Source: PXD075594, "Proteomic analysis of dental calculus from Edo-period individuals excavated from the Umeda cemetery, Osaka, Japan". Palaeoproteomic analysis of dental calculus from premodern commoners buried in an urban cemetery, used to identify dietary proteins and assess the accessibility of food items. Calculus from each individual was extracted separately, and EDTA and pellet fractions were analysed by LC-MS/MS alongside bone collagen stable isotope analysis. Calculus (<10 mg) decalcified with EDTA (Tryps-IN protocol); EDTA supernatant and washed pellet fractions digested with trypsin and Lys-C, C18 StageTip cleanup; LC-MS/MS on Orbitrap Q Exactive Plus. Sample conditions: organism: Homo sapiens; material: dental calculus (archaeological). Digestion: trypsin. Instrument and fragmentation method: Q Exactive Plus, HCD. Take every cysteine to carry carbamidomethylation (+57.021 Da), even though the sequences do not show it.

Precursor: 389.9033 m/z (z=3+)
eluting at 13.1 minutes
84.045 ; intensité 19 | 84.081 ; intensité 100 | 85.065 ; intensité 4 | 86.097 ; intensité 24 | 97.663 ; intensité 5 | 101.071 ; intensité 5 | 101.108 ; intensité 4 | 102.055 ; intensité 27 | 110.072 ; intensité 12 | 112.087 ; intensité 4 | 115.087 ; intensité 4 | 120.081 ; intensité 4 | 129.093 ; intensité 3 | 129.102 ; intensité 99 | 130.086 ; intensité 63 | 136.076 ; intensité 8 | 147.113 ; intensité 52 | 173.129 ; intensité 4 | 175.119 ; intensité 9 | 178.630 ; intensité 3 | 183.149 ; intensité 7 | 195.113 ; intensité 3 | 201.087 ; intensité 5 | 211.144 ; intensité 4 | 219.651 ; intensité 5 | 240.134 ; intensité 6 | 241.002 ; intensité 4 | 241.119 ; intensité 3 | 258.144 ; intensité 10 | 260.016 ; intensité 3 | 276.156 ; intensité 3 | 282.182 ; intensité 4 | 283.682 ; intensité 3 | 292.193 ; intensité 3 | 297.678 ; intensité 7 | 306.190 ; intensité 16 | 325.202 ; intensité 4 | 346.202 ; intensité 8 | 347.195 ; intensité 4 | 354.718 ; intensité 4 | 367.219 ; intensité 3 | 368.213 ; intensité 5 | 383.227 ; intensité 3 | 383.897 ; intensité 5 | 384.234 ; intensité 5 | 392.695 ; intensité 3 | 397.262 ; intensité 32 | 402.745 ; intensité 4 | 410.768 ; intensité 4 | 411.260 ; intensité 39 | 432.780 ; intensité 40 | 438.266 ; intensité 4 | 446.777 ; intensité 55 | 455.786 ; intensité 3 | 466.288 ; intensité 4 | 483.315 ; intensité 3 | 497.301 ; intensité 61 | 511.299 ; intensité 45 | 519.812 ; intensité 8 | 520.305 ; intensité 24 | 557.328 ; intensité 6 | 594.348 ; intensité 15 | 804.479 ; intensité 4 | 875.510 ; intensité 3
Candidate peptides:
1. ARRVQPLAEK (prob. 99%)
Calculated monoisotopic mass: 1166.6884 Da
Cleavages seen: 6 of 9
Observed mass: 1166.688 Da
Fragment matches:
84.045 ; intensité 19 (E-18 immonium) | 84.081 ; intensité 100 (K-17 immonium) | 85.065 ; intensité 4 (?) | 86.097 ; intensité 24 (L/I immonium) | 97.663 ; intensité 5 (?) | 101.071 ; intensité 5 (Q immonium) | 101.108 ; intensité 4 (K immonium) | 102.055 ; intensité 27 (E immonium) | 110.072 ; intensité 12 (?) | 112.087 ; intensité 4 (R-17 immonium) | 115.087 ; intensité 4 (?) | 120.081 ; intensité 4 (?) | 129.093 ; intensité 3 (?) | 129.102 ; intensité 99 (y1-18) | 130.086 ; intensité 63 (y1-17) | 136.076 ; intensité 8 (?) | 147.113 ; intensité 52 (y1) | 173.129 ; intensité 4 (?) | 175.119 ; intensité 9 (?) | 178.630 ; intensité 3 (?) | 183.149 ; intensité 7 (internal PL-28) | 195.113 ; intensité 3 (?) | 201.087 ; intensité 5 (internal AE) | 211.144 ; intensité 4 (internal PL) | 219.651 ; intensité 5 (?) | 240.134 ; intensité 6 (?) | 241.002 ; intensité 4 (?) | 241.119 ; intensité 3 (?) | 258.144 ; intensité 10 (y2-18) | 260.016 ; intensité 3 (?) | 276.156 ; intensité 3 (y2) | 282.182 ; intensité 4 (internal PLA) | 283.682 ; intensité 3 (?) | 292.193 ; intensité 3 (?) | 297.678 ; intensité 7 (b5-17^2+) | 306.190 ; intensité 16 (b5^2+) | 325.202 ; intensité 4 (?) | 346.202 ; intensité 8 (b6-17^2+) | 347.195 ; intensité 4 (y3) | 354.718 ; intensité 4 (b6^2+) | 367.219 ; intensité 3 (b3-17) | 368.213 ; intensité 5 (?) | 383.227 ; intensité 3 (?) | 383.897 ; intensité 5 (precursor-18^3+) | 384.234 ; intensité 5 (internal RVQ) | 392.695 ; intensité 3 (?) | 397.262 ; intensité 32 (?) | 402.745 ; intensité 4 (b7-17^2+) | 410.768 ; intensité 4 (?) | 411.260 ; intensité 39 (b7^2+) | 432.780 ; intensité 40 (?) | 438.266 ; intensité 4 (b8-17^2+) | 446.777 ; intensité 55 (b8^2+) | 455.786 ; intensité 3 (?) | 466.288 ; intensité 4 (b4-17) | 483.315 ; intensité 3 (b4) | 497.301 ; intensité 61 (?) | 511.299 ; intensité 45 (b9^2+) | 519.812 ; intensité 8 (?) | 520.305 ; intensité 24 (?) | 557.328 ; intensité 6 (y5) | 594.348 ; intensité 15 (b5-17) | 804.479 ; intensité 4 (b7-17) | 875.510 ; intensité 3 (?)